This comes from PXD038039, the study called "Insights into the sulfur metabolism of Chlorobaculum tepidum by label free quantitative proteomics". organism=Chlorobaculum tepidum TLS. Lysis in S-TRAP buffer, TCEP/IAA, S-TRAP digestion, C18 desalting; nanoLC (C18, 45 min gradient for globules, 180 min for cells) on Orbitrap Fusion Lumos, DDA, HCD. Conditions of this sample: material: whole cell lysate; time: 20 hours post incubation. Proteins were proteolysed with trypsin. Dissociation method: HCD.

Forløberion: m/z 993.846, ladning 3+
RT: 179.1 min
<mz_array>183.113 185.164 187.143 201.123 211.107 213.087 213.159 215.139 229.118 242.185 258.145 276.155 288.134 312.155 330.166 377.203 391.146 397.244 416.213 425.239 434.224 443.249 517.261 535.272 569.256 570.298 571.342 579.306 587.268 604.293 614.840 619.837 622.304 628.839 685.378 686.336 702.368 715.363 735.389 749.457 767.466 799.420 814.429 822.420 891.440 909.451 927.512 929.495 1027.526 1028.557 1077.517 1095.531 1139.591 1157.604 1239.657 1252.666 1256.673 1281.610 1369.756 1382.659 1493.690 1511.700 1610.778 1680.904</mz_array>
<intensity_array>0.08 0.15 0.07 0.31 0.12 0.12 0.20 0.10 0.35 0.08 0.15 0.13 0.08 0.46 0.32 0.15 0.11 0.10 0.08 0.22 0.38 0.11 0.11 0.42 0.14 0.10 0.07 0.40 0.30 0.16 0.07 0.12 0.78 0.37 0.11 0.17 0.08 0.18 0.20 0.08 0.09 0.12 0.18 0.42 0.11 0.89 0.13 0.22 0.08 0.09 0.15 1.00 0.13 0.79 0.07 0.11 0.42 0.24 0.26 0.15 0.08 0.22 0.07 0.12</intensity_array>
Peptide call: EVTLKPVSSTDVLVETWWSSISTGTEK
Match confidence: high, 99%
Chemical formula: C133H211N31O46; Monoisotopic mass: 2978.5124 Da; Share of listed intensity explained: 87%; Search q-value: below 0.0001; Protein: 2-desacetyl-2-hydroxyethyl bacteriochlorophyllide A dehydrogenase (bchC, Q8KCJ7); Protein's organism: Chlorobaculum tepidum; Residues the ladder does not order: E1-V2, P6-V7, S8-D11, E26-K27
Fragment assignments:
m/z 276.155: y2
m/z 377.203: y3
m/z 434.224: y4
m/z 535.272: y5
m/z 622.304: y6
m/z 735.389: y7
m/z 822.420: y8
m/z 909.451: y9
m/z 1095.531: y10
m/z 1281.610: y11
m/z 1382.659: y12
m/z 1511.700: y13
m/z 1610.778: y14
m/z 229.118: b2
m/z 330.166: b3
m/z 443.249: b4
m/z 571.342: b5
m/z 767.466: b7
m/z 1157.604: b11
m/z 579.306: b11 2+
m/z 1256.673: b12
m/z 628.839: b12 2+
m/z 1369.756: b13
m/z 685.378: b13 2+
m/z 258.145: y2-H2O
m/z 416.213: y4-H2O
m/z 517.261: y5-H2O
m/z 604.293: y6-H2O
m/z 891.440: y9-H2O
m/z 1077.517: y10-H2O
m/z 1493.690: y13-H2O
m/z 211.107: b2-H2O
m/z 312.155: b3-H2O
m/z 425.239: b4-H2O
m/z 749.457: b7-H2O
m/z 1139.591: b11-H2O
m/z 570.298: b11-H2O 2+
m/z 1239.657: b12-NH3
m/z 619.837: b12-H2O 2+
m/z 1680.904: b16-H2O
m/z 1027.526: b18-NH3 2+
m/z 201.123: a2
m/z 185.164: int VL-CO
m/z 187.143: int TL-CO
m/z 213.159: int VL
m/z 215.139: int TL
m/z 242.185: int LK
m/z 288.134: int TW
m/z 391.146: int SSTD
m/z 587.268: int PVSSTD